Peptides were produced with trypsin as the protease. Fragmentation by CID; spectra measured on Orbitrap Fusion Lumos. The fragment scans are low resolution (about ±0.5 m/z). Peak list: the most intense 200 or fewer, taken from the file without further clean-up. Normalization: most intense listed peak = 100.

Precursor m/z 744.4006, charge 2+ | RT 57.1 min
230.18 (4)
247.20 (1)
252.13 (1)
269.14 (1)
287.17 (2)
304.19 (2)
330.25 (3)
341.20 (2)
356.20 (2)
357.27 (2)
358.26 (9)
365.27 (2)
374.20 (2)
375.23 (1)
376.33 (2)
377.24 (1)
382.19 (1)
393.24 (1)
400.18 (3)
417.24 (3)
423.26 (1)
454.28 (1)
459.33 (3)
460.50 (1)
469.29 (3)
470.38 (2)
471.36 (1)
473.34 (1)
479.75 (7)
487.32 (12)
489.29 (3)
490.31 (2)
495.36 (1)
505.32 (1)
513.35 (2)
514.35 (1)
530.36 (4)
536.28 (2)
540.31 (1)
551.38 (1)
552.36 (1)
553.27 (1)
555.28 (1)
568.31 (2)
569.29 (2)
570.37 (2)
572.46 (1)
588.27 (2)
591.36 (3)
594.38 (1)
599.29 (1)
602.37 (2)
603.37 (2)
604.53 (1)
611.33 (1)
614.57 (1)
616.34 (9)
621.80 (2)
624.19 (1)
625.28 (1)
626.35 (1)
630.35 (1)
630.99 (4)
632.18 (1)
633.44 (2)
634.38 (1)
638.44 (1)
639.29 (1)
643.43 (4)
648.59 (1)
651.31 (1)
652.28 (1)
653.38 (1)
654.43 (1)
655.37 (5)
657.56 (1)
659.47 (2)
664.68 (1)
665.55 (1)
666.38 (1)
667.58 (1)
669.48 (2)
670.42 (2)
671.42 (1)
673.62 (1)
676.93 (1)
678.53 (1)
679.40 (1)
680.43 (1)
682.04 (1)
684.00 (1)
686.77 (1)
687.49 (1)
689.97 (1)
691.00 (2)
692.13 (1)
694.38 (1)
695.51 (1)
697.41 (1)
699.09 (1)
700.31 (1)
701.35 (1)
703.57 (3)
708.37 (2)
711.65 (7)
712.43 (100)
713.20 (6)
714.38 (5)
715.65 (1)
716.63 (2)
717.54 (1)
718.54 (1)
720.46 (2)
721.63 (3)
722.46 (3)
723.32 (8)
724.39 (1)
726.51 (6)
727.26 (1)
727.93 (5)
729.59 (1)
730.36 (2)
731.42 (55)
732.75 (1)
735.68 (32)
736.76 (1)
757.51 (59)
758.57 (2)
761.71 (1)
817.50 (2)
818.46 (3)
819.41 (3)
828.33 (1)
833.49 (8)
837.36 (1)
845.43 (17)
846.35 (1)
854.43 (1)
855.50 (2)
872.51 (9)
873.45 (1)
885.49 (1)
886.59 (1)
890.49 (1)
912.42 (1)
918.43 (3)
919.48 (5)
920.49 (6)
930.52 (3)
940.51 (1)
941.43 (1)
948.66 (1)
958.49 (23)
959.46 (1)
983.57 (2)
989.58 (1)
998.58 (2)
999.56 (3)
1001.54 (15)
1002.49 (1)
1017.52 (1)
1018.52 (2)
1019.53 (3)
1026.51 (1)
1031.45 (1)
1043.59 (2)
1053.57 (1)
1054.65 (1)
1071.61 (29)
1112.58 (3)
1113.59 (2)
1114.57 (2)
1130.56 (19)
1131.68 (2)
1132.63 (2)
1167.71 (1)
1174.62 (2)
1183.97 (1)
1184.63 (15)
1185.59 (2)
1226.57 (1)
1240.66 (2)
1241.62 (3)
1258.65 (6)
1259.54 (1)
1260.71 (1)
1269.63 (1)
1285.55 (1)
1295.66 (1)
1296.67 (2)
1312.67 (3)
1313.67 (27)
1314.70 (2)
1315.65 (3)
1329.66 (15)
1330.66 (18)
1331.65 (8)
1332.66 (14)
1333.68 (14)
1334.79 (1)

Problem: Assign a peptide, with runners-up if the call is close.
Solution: [+229.1629]-QEEDNLLIER
Probability: 0.99

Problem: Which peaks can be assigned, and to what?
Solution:
304.19  y2 +ER
417.24  y3 +I
530.36  y4 +L
643.43  y5 +L
757.51  y6 +N
872.51  y7 +D
1001.54  y8 +E
1130.56  y9 +E
358.26  b1 +[+229.1629]-Q
487.32  b2 +E
616.34  b3 +E
731.42  b4 +D
845.43  b5 +N
958.49  b6 +L
1071.61  b7 +L
1184.63  b8 +I
1313.67  b9 +E
513.35  y4-NH3
1112.58  y9-H2O
469.29  b2-H2O
330.25  a1
459.33  a2
588.27  a3
930.52  a6
1043.59  a7
735.68  prec-H2O++
514.35  y4-NH3 isotope
758.57  y6 isotope
846.35  b5 isotope
873.45  y7 isotope
959.46  b6 isotope
1002.49  y8 isotope
1113.59  y9-H2O isotope
1131.68  y9 isotope
1185.59  b8 isotope
1314.70  b9 isotope

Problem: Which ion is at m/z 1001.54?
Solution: The annotation at m/z 1001.54 is y8, which stands for the last 8 residues (EDNLLIER), charge 1+.